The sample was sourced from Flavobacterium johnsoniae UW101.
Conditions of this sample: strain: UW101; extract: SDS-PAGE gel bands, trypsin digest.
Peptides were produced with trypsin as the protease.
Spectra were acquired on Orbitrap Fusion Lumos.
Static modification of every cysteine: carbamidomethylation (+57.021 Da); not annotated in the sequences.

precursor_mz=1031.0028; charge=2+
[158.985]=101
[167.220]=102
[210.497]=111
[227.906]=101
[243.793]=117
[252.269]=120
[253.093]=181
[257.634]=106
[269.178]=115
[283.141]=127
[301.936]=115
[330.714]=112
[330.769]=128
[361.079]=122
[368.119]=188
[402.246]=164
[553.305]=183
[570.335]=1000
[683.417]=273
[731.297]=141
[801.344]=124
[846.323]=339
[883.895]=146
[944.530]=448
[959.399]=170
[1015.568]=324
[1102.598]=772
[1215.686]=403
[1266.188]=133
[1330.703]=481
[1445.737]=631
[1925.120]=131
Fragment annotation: 570.335 -> y5+, 1102.598 -> y10+, 1445.737 -> y13+, 1330.703 -> y12+, 944.530 -> y8+, 1215.686 -> y11+, 846.323 -> b7+, 1015.568 -> y9+, 683.417 -> y6+, 368.119 -> int DHD, 553.305 -> y5-NH3+, 253.093 -> int DH, 959.399 -> b8+, 402.246 -> y3+, 731.297 -> b6+, 283.141 -> int PAN
Assignment: ISYDHDDLSANFLPANLR (confident, 99%)
Calculated monoisotopic mass: 2059.9963 Da
Explained intensity: 76%
Backbone bonds with an ion: 9 of 17
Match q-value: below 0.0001
Source protein: Type IX secretion system protein PorV domain-containing protein (Fjoh_1555, A5FJM7)
Measured neutral mass: 2059.991 Da